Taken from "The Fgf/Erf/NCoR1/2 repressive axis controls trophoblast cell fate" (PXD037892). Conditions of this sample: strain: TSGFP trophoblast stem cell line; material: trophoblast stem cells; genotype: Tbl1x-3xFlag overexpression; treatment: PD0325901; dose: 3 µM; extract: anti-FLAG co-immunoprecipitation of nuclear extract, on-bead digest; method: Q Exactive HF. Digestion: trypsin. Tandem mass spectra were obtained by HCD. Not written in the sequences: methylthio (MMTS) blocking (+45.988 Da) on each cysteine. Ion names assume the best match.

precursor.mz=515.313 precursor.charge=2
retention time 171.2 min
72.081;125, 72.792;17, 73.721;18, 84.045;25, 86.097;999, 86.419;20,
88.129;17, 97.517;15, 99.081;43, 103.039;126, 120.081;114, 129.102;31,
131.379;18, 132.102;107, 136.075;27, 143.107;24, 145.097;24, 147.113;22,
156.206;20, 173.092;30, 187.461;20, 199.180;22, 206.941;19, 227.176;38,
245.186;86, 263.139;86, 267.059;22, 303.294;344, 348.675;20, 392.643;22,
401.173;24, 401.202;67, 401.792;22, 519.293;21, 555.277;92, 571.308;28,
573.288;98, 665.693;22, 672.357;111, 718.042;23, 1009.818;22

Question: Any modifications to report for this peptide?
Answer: No, none.

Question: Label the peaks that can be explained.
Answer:
72.081,imm(V)
84.045,imm(E-H2O)
86.097,imm(L/I)
132.102,y1
145.097,a2
173.092,b2
227.176,y2-H2O
245.186,y2
401.202,b4
555.277,b6-H2O
573.288,b6
672.357,b7

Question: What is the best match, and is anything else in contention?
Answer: TAVETAVLLL
Assignment confidence: firm, 99%

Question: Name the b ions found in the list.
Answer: b2, b4, b6 and b7.